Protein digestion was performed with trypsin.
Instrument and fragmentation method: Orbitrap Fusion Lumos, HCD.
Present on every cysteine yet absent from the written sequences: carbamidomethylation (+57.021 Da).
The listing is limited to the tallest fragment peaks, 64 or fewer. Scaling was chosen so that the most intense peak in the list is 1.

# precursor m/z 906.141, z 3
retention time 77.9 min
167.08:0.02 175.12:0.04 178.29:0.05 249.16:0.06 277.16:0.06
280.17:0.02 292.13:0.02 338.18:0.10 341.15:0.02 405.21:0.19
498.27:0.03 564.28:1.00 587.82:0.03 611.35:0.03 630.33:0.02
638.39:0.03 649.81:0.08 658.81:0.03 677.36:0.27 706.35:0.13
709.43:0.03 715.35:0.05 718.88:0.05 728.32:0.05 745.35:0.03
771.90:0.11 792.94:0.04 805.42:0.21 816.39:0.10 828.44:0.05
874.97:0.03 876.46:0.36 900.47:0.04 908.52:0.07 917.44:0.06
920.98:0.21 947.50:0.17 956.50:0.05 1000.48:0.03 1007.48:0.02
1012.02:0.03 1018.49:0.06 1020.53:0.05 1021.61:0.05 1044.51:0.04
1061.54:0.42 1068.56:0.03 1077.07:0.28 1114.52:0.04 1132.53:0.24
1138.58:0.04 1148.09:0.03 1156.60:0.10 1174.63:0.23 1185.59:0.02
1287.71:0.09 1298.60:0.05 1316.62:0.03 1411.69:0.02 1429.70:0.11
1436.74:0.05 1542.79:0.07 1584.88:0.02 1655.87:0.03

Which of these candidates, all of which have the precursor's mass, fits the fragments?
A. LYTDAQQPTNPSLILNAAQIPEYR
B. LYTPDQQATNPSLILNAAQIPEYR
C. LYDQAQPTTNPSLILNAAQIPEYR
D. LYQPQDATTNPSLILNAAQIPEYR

Best fit: D
Matched b and y ions by option: 22 for A, 21 for B, 22 for C and 26 for D.

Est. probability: 99%
Peak labels:
y1 +R 175.12
y2 +Y 338.18
y4 +PE 564.28
y5 +I 677.36
y6 +Q 805.42
y7 +A 876.46
y8 +A 947.50
y9 +N 1061.54
y10 +L 1174.63
y10 2+ 587.82
y11 +I 1287.71
y14 +PSL 1584.88
y14 2+ 792.94
y21 2+ 1156.60
b2 +LY 277.16
b3 +Q 405.21
b5 +PQ 630.33
b6 +D 745.35
b7 +A 816.39
b8 +T 917.44
b9 +T 1018.49
b10 +N 1132.53
b12 +PS 1316.62
b13 +L 1429.70
b14 +I 1542.79
b15 +L 1655.87
y9-NH3 1044.51
y21-NH3 2+ 1148.09
b6-NH3 728.32
b9-H2O 1000.48
b10-H2O 1114.52
b12-H2O 1298.60
b13-H2O 1411.69
a2 249.16
precursor-NH3 3+ 900.47
int YQ 292.13
int PQD 341.15
int PSLILN 638.39